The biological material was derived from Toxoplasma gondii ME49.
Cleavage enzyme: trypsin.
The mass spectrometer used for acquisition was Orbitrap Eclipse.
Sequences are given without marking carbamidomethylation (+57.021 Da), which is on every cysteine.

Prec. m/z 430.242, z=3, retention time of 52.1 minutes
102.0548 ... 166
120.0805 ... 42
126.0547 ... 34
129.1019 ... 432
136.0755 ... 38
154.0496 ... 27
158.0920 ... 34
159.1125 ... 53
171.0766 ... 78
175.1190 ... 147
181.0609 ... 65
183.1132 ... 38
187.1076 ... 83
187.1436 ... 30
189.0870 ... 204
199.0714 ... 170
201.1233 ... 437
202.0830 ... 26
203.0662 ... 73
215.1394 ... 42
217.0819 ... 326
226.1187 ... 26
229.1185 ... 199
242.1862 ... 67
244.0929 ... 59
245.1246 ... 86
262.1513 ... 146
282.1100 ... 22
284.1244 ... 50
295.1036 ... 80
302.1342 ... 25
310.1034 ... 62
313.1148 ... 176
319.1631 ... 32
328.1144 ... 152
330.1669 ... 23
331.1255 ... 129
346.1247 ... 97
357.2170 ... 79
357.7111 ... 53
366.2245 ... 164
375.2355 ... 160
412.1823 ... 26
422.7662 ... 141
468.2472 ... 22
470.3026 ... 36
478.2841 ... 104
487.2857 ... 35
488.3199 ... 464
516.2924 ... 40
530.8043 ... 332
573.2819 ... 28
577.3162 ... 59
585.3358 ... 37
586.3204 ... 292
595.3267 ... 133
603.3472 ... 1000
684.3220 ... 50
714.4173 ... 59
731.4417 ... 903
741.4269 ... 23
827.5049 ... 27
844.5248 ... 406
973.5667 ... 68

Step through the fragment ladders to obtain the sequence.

The precursor appears at m/z 430.242 with charge 3+; its neutral mass is 1287.704 Da.

From a start of water plus a proton (19.018), the y ions read from the C-terminal end:
y1 175.1190: +156.1012 = R
y2 262.1513: +87.0323 = S
y3 375.2355: +113.0842 = L/I
y4 488.3199: +113.0844 = L/I
y5 603.3472: +115.0273 = D
y6 731.4417: +128.0945 = K
y7 844.5248: +113.0831 = L/I
y8 973.5667: +129.0419 = E
Final y -> MH+: 315.14 = a gap (residues unknown)

Reading, N- to C-terminus: <315.14>ELKDLLSR (unresolved stretches are given as masses). Mass does not tell L from I, so L stands for either.

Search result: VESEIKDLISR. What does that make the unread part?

315.14 = VES (calculated 315.143)
Whole peptide: calculated 1287.703 Da, measured 1287.704.

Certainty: confident, 99%
Peak annotations: 603.3472: y5 | 731.4417: y6 | 488.3199: y4 | 201.1233: a2 | 844.5248: y7 | 530.8043: y9(2+) | 217.0819: int ES | 586.3204: y5-NH3 | 189.0870: int ES-CO | 229.1185: b2 | 199.0714: int ES-H2O | 102.0548: imm(E) | 366.2245: y6(2+) | 375.2355: y3 | 328.1144: int ESE-H2O | 175.1190: y1 | 262.1513: y2 | 422.7662: y7(2+) | 595.3267: y10(2+) | 478.2841: y8-H2O(2+) | 346.1247: int ESE | 245.1246: y2-NH3 | 357.2170: y6-H2O(2+) | 973.5667: y8 | 242.1862: int IK | 714.4173: y6-NH3 | 357.7111: y6-NH3(2+) | 585.3358: y5-H2O | 487.2857: y8(2+) | 158.0920: y1-NH3 | 827.5049: y7-NH3 | 330.1669: int SEI